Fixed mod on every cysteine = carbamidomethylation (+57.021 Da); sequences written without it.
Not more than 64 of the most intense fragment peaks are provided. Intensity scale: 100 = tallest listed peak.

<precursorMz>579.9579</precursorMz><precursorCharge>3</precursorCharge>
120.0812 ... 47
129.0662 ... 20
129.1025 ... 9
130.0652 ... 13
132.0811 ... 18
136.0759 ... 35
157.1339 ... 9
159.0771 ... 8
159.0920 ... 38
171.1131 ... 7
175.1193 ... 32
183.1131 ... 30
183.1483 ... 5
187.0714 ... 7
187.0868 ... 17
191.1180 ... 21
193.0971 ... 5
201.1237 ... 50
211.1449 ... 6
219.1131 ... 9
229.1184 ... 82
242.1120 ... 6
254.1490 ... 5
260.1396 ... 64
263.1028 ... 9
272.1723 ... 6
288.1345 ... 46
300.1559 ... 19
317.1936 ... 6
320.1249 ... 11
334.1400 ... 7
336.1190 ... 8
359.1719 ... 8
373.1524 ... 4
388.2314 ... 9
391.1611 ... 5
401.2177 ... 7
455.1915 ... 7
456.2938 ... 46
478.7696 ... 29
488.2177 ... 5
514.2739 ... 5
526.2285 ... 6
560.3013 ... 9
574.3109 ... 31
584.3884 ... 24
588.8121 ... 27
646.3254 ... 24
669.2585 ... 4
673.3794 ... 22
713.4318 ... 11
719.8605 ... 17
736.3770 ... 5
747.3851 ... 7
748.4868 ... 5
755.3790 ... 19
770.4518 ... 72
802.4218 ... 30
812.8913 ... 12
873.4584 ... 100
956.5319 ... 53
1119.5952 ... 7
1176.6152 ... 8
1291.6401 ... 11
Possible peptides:
1. LDAFDGYWGEKPALR	firm
Mods: none | Theoretical neutral mass: 1736.8522 Da | Intensity explained: 59% | Backbone bonds with an ion: 12 of 14 | Protein's organism: Paracoccus denitrificans | Order not shown by the fragments: P12-L14
Peak annotations:
mz,ion
120.08,imm. F
136.08,imm. Y
159.08,int. DA-CO
159.09,imm. W
175.12,y(1)
187.07,int. DA
191.12,int. AF-CO
201.12,a(2)
219.11,int. AF
229.12,b(2)
263.10,int. FD
300.16,b(3)
320.12,int. FDG
334.14,int. DAF
336.12,int. DGY
373.15,int. WGE
391.16,int. AFDG
456.29,y(4)
478.77,y(8) 2+
560.30,y(9) 2+
584.39,y(5)
588.81,y(10) 2+
646.33,y(11) 2+
713.43,y(6)
719.86,y(12) 2+
755.38,y(13) 2+
770.45,y(7)
812.89,y(14) 2+
956.53,y(8)
1119.60,y(9)
1176.62,y(10)
1291.64,y(11)
Probable second peptide in the scan: TWAEVWAAAR (2+), giving b(2) 288.13, y(3) 317.19, b(3) 359.17, y(4) 388.23, b(4) 488.22, y(5) 574.31, y(6) 673.38, y(7) 802.42, y(8) 873.46

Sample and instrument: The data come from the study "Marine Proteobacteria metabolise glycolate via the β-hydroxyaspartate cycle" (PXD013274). This one is from Paracoccus denitrificans PD1222. Experimental condition: strain: PD1222; material: cells; time: mid-exponential phase; extract: SDS lysate, tryptic peptides (SP3). The digest was prepared with trypsin. These spectra were measured on Q Exactive.